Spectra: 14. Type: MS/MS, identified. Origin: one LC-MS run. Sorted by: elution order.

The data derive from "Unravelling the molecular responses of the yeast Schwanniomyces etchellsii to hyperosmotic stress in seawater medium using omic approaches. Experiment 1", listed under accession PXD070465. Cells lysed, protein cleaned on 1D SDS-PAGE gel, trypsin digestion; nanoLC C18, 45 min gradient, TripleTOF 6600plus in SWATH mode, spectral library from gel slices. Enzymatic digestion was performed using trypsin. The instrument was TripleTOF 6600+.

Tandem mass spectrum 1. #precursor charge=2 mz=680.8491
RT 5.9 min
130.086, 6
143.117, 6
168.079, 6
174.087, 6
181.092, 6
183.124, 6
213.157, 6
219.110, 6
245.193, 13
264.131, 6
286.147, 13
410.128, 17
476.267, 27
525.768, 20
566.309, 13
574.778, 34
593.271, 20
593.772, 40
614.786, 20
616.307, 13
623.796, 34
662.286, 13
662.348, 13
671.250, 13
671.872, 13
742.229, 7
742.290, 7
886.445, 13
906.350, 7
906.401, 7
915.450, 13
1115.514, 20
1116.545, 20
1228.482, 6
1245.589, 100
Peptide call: LVNKEDADTEVK - 90%
Mass error: -3.3 ppm | Bond coverage: 5 of 11 | Observed mass: 1359.684 Da | Order not fixed by the main ion series: L1-V2, N3-K4, E5-D6, A7-D8, T9-E10, V11-K12
Peak annotations: y1-NH3 = 130.086, b2 = 213.157, y4 = 476.267, y10^2+ = 574.778, y6 = 662.348, y8 = 906.401, b10 = 1115.514

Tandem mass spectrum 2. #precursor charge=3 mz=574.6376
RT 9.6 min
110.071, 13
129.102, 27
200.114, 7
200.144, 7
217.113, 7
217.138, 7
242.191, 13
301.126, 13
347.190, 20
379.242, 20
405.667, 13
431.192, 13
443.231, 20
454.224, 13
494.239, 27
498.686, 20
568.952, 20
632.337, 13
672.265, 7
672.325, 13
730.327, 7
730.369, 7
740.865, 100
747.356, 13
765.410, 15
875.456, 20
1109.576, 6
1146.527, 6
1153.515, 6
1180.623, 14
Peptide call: IKHYASFKDTQIDR - 90%
Mass error: +0.8 ppm | Bond coverage: 6 of 13 | Observed mass: 1720.891 Da | Order not fixed by the main ion series: I1-K2, Y4-A5, S6-F7, T10-R14
Peak annotations: immonium H = 110.071, HY internal = 301.126, b3 = 379.242, y12^3+ = 494.239, precursor-NH3^3+ = 568.952, y5 = 632.337, y11^2+ = 672.325, y6-NH3 = 730.327, y12^2+ = 740.865, y6 = 747.356, y7 = 875.456, y9 = 1109.576

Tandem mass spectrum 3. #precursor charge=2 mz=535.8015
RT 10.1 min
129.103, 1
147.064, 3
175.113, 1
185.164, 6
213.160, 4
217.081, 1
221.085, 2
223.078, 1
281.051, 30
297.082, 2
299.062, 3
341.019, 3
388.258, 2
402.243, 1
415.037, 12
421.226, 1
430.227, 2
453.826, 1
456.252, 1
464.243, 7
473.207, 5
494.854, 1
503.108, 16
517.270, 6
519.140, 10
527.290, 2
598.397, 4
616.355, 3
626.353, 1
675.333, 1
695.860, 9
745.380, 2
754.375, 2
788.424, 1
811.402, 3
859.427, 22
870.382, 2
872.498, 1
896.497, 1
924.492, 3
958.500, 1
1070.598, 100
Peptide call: SRNDPIAGLK - 90%
Mass error: +0.4 ppm | Bond coverage: 5 of 9 | Observed mass: 1069.588 Da | Order not fixed by the main ion series: S1-D4, P5-I6
Peak annotations: y1-H2O = 129.103, y4 = 388.258, b4 = 473.207, precursor-NH3^2+ = 527.290, y6 = 598.397, b7 = 754.375, b8 = 811.402, a9 = 896.497, b9 = 924.492, precursor = 1070.598

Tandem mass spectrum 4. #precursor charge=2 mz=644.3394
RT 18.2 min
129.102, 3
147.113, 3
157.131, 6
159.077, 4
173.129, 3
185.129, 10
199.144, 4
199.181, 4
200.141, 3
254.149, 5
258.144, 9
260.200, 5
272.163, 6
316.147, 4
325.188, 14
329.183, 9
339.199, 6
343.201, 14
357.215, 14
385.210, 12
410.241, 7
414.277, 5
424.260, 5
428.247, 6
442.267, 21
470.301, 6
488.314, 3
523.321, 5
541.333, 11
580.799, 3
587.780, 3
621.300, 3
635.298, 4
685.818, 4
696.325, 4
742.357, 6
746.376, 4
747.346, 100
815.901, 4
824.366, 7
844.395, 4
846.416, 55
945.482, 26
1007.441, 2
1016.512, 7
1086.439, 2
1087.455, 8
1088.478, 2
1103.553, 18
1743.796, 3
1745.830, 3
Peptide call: ALSAVVPEVC[Carbamidomethyl]SR - 90%
Mass error: -0.8 ppm | Bond coverage: 5 of 11 | Observed mass: 1286.664 Da | Order not fixed by the main ion series: A1-L2, P7-R12
Peak annotations: a2 = 157.131, SA internal = 159.077, b2 = 185.129, VV internal = 199.144, b3-H2O = 254.149, SAV internal = 258.144, b3 = 272.163, b4-H2O = 325.188, b4 = 343.201, SAVV internal = 357.215, b5-H2O = 424.260, b5 = 442.267, b6-H2O = 523.321, b6 = 541.333, y6 = 747.346, y7 = 846.416, y8 = 945.482, y9 = 1016.512, y10 = 1103.553

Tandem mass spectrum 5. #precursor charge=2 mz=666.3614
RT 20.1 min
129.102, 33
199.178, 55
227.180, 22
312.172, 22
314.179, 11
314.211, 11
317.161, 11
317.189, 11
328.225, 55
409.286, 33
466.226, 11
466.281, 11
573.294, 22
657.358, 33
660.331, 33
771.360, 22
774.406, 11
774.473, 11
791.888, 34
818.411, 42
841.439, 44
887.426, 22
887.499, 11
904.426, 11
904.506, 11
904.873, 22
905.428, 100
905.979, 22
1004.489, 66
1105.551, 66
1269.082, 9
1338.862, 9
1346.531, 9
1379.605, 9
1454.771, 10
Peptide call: ILTVSGTLDDAAR - 99%
Mass error: -0.7 ppm | Bond coverage: 6 of 12 | Observed mass: 1330.708 Da | Order not fixed by the main ion series: G6-T7, L8-D10, A11-R13
Peak annotations: a2 = 199.178, y3 = 317.189, b3 = 328.225, b4-H2O = 409.286, precursor-H2O^2+ = 657.358, y6 = 660.331, y8 = 818.411, y9-H2O = 887.426, y9 = 905.428, y10 = 1004.489, y11 = 1105.551

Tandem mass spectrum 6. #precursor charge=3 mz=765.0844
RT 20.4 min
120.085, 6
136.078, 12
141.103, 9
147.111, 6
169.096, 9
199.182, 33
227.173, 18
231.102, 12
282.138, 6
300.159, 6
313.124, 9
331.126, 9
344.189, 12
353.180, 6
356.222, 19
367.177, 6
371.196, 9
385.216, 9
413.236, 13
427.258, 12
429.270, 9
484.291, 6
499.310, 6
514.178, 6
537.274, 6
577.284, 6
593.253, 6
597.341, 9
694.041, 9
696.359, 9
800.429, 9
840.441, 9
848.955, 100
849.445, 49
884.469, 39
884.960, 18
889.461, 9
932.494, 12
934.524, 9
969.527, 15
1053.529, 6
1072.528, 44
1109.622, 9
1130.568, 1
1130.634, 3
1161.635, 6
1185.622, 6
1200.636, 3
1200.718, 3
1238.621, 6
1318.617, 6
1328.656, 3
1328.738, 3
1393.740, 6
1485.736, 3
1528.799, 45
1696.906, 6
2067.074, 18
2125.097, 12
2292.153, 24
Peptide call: IIEAVAPPSSDLVIQNADNKAK - 90%
Mass error: -0.5 ppm | Bond coverage: 8 of 21 | Observed mass: 2292.231 Da | Order not fixed by the main ion series: P8-S10, D11-A21
Peak annotations: y1 = 147.111, a2 = 199.182, b2 = 227.173, EAV internal = 300.159, b3 = 356.222, EAVA internal = 371.196, b4 = 427.258, y15^2+ = 800.429, y16-NH3^2+ = 840.441, y16^2+ = 848.955, y17^2+ = 884.469, y19^2+ = 969.527, y12 = 1328.738, y16 = 1696.906, y20 = 2067.074

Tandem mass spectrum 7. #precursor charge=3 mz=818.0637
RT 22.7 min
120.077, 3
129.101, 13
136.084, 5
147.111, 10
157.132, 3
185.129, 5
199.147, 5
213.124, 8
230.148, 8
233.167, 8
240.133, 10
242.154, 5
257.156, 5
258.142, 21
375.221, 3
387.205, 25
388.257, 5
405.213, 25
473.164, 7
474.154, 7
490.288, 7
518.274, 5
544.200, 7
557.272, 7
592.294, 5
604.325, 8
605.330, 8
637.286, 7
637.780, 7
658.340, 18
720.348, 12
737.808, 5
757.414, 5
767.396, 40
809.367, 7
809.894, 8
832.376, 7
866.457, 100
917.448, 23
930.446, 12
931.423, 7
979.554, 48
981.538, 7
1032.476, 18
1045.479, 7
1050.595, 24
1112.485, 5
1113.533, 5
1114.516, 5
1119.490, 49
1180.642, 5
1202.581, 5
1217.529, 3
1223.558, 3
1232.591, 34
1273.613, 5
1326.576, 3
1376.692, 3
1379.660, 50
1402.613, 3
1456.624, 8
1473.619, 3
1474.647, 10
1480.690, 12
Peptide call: GSDDTNKLVDNNEAIVYTDLQK - 90%
Mass error: -3.0 ppm | Bond coverage: 10 of 21 | Observed mass: 2451.169 Da | Order not fixed by the main ion series: G1-V9, T18-D19, L20-Q21
Peak annotations: y1-H2O = 129.101, y1 = 147.111, y2-NH3 = 258.142, y3 = 388.257, DNNE internal = 473.164, y5 = 604.325, b12^2+ = 637.286, y6 = 767.396, y7 = 866.457, b9 = 930.446, y8 = 979.554, b10 = 1045.479, y9 = 1050.595, b13 = 1402.613, b14-NH3 = 1456.624, b14 = 1473.619

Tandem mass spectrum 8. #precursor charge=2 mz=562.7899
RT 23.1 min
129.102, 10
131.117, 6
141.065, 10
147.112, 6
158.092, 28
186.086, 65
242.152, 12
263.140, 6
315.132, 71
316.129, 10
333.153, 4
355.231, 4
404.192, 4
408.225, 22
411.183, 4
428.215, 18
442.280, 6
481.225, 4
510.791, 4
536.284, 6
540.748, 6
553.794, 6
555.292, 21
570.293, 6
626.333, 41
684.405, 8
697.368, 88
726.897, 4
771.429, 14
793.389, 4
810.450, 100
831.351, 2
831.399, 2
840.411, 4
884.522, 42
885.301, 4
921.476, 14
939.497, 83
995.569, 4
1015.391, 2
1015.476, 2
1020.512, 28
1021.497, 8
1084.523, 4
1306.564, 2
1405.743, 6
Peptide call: NAEIAAFNFK - 99%
Mass error: -0.9 ppm | Bond coverage: 8 of 9 | Observed mass: 1123.565 Da | Order not fixed by the main ion series: N1-A2
Peak annotations: y1-H2O = 129.102, y1 = 147.112, a2 = 158.092, b2 = 186.086, b3 = 315.132, AFN internal = 333.153, AAFN internal = 404.192, y3 = 408.225, b4-NH3 = 411.183, b4 = 428.215, y4 = 555.292, b6 = 570.293, y5 = 626.333, y6 = 697.368, y7 = 810.450, b8 = 831.399, y8-H2O = 921.476, y8 = 939.497

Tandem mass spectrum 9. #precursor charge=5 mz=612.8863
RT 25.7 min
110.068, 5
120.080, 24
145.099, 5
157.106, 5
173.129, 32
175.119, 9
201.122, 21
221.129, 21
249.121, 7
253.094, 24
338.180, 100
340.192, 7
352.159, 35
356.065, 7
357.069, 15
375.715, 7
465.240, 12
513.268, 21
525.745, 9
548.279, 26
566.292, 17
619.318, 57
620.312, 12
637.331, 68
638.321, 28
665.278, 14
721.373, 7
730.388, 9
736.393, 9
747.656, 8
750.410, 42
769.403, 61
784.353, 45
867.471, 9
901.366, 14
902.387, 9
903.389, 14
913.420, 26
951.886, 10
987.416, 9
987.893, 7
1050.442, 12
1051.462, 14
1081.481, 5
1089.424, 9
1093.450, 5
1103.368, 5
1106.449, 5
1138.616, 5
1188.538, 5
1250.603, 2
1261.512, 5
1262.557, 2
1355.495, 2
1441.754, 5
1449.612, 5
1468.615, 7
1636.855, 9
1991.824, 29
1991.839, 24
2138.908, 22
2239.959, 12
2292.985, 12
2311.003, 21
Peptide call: DHVITALATFGEGYHNFHHEFPSDYR - 99%
Mass error: +0.0 ppm | Bond coverage: 15 of 25 | Observed mass: 3059.395 Da | Order not fixed by the main ion series: D1-H2, G11-E12, G13-H18, F21-D24
Peak annotations: immonium F = 120.080, y1 = 175.119, TF-CO internal = 221.129, TF internal = 249.121, b2 = 253.094, y2 = 338.180, b3 = 352.159, b7^2+ = 375.715, b4 = 465.240, y8^2+ = 525.745, b5-H2O = 548.279, b5 = 566.292, b6-H2O = 619.318, b6 = 637.331, b7 = 750.410, y6 = 784.353, y14^2+ = 903.389, y7 = 913.420, y16-H2O^2+ = 987.416, y16-NH3^2+ = 987.893, y16 = 1991.839, y17 = 2138.908, y18 = 2239.959, y19-H2O = 2292.985, y19 = 2311.003

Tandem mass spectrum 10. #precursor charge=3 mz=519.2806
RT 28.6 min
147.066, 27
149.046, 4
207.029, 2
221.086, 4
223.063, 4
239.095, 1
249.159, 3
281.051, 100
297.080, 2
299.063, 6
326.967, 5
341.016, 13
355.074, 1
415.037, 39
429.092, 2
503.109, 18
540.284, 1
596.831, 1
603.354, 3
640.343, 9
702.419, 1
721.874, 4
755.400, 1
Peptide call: IYSLADYKQWLR - 90%
Mass error: +0.3 ppm | Bond coverage: 4 of 11 | Observed mass: 1554.820 Da | Order not fixed by the main ion series: A5-R12
Peak annotations: a2 = 249.159, y8^2+ = 540.284, y9^2+ = 596.831, y10^2+ = 640.343, y11^2+ = 721.874

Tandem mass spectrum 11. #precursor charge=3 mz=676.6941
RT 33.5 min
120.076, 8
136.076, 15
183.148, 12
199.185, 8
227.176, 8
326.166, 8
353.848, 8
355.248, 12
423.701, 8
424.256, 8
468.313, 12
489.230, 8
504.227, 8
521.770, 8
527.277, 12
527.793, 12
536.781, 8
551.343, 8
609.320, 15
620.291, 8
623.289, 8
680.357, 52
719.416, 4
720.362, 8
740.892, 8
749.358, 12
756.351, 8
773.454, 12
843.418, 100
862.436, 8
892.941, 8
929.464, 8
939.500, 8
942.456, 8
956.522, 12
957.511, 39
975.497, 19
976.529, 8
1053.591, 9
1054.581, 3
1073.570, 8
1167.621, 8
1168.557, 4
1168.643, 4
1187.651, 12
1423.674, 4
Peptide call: ILQLTGFSDPIYAEAYVK - 90%
Mass error: -0.5 ppm | Bond coverage: 9 of 17 | Observed mass: 2027.060 Da | Order not fixed by the main ion series: Q3-L4, T5-F7, E14-K18
Peak annotations: immonium Y = 136.076, b2 = 227.176, DPI internal = 326.166, b4 = 468.313, DPIY internal = 489.230, y9^2+ = 527.277, b5-H2O = 551.343, y5 = 609.320, y6 = 680.357, b7 = 773.454, y7 = 843.418, y16-NH3^2+ = 892.941, y8-NH3 = 939.500, y8 = 956.522, b9-H2O = 957.511, b9 = 975.497, b11-H2O = 1167.621, y10 = 1168.557, b11-NH3 = 1168.643

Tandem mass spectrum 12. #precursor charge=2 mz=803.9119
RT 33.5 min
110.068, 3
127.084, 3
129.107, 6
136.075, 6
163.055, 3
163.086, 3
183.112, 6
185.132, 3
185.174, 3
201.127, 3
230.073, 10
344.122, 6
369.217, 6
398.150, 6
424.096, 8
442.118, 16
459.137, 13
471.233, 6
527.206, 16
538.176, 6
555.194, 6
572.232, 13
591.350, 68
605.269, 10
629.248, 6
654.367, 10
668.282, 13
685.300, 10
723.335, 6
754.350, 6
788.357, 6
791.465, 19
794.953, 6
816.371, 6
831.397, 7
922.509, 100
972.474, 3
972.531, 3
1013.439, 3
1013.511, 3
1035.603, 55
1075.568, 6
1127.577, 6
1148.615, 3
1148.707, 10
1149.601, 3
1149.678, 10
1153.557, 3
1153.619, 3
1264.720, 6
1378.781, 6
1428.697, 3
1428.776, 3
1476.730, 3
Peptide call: DNNDLIMTVPLSFK - 90%
Mass error: +1.2 ppm | Bond coverage: 6 of 13 | Observed mass: 1605.809 Da | Order not fixed by the main ion series: D1-N2, D4-L5, T8-V9, P10-K14
Peak annotations: b2 = 230.073, b3 = 344.122, b4-NH3 = 442.118, b5-NH3 = 555.194, b5 = 572.232, y5 = 591.350, b6-NH3 = 668.282, a7 = 788.357, y7 = 791.465, b7 = 816.371, y8 = 922.509, y9 = 1035.603

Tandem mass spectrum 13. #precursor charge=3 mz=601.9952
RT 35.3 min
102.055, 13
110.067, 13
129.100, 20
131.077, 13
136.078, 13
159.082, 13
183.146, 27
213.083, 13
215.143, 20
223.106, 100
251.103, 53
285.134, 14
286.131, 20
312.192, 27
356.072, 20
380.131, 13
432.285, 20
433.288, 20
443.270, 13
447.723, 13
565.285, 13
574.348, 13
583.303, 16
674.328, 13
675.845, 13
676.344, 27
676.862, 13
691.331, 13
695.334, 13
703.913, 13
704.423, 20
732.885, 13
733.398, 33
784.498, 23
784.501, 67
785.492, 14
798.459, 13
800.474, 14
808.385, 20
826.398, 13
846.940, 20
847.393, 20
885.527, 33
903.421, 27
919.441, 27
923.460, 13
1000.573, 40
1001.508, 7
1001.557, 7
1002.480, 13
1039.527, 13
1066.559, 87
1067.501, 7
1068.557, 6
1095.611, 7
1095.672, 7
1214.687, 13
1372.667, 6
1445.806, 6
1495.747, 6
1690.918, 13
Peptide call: SYEPITLDTPLSLLNK - 90%
Mass error: -1.6 ppm | Bond coverage: 7 of 15 | Observed mass: 1802.964 Da | Order not fixed by the main ion series: S1-Y2, E3-I5, P10-L11, S12-K16
Peak annotations: immonium E = 102.055, immonium Y = 136.078, a2 = 223.106, b2 = 251.103, PIT internal = 312.192, y8^2+ = 443.270, y5 = 574.348, b6 = 691.331, y13-H2O^2+ = 703.913, y7 = 784.498, y8 = 885.527, b8 = 919.441, y9 = 1000.573, b9-H2O = 1002.480, y11 = 1214.687

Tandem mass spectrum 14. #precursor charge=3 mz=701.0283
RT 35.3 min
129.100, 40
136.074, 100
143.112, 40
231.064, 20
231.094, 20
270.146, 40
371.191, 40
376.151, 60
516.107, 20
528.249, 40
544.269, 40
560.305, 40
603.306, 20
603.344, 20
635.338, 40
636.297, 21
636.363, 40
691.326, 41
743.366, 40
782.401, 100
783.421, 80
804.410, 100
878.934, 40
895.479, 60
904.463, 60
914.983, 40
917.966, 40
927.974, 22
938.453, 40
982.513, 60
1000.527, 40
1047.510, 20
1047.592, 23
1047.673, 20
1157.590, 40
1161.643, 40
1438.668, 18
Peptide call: HNLYYIVSESLFPYDIK - 90%
Mass error: +3.0 ppm | Bond coverage: 7 of 16 | Observed mass: 2100.063 Da | Order not fixed by the main ion series: H1-Y4, V7-E9, P13-K17
Peak annotations: y1-H2O = 129.100, immonium Y = 136.074, b4 = 528.249, y5 = 635.338, b5 = 691.326, y6 = 782.401, b6 = 804.410, y7 = 895.479, y8 = 982.513